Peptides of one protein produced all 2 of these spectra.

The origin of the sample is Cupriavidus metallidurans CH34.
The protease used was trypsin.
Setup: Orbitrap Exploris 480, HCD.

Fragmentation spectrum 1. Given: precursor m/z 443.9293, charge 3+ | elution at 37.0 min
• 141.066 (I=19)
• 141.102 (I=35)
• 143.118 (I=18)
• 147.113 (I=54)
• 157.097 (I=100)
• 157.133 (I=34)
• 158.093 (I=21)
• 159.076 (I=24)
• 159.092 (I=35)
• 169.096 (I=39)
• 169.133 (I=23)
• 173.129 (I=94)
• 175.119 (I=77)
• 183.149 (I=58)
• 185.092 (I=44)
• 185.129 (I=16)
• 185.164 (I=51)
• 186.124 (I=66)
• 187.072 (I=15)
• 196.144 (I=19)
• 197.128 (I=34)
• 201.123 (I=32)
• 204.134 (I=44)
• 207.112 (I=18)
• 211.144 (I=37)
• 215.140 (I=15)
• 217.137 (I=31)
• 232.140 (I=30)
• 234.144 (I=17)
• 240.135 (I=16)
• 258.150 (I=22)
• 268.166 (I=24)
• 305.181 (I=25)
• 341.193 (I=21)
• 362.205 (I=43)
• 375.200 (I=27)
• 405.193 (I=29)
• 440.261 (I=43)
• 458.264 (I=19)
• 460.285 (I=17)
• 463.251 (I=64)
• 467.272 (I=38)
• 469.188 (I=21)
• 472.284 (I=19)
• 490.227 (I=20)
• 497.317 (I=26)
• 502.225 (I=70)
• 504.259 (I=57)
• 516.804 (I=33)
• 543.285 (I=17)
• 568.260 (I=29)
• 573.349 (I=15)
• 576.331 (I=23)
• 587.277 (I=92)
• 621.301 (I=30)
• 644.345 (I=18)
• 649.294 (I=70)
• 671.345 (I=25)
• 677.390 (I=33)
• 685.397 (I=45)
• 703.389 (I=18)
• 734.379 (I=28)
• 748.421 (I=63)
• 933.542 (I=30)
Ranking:
* SPIVK[Carbamidomethyl]ATLTGTGK, probable
Ion assignments: y1 = 147.113 | a2 = 157.097 | b2 = 185.092 | y2-H2O = 186.124 | y2 = 204.134 | y3 = 305.181 | y4 = 362.205 | y9-H2O++ = 458.264 | y5 = 463.251 | y9++ = 467.272 | y10++ = 516.804 | y11++ = 573.349 | y6 = 576.331 | y7 = 677.390 | y8 = 748.421 | y9 = 933.542

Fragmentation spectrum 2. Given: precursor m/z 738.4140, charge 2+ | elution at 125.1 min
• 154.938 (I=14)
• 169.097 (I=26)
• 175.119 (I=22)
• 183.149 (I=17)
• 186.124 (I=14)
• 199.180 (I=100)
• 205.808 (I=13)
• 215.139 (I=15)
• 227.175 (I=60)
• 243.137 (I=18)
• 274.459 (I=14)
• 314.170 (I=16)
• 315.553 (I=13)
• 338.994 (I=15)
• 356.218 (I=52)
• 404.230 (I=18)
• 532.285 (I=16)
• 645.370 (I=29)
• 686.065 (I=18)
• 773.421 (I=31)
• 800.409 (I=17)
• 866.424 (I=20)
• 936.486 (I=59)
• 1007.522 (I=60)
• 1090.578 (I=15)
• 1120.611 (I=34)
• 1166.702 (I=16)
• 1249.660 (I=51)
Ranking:
* LIELAYQLQQTR, secure
Ion assignments: y1 = 175.119 | a2 = 199.180 | b2 = 227.175 | internal ELA = 314.170 | b3 = 356.218 | y3 = 404.230 | y4 = 532.285 | y5 = 645.370 | y6 = 773.421 | y7 = 936.486 | y8 = 1007.522 | y9 = 1120.611 | y10 = 1249.660

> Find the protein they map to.
Glutamate carboxypeptidase, metallopeptidase (Rmet_4870, Q1LDP4).

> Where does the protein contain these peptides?
SPIVKATLTGTGK (89-101), LIELAYQLQQTR (242-253).

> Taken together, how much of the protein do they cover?
25 of 417 residues (6%).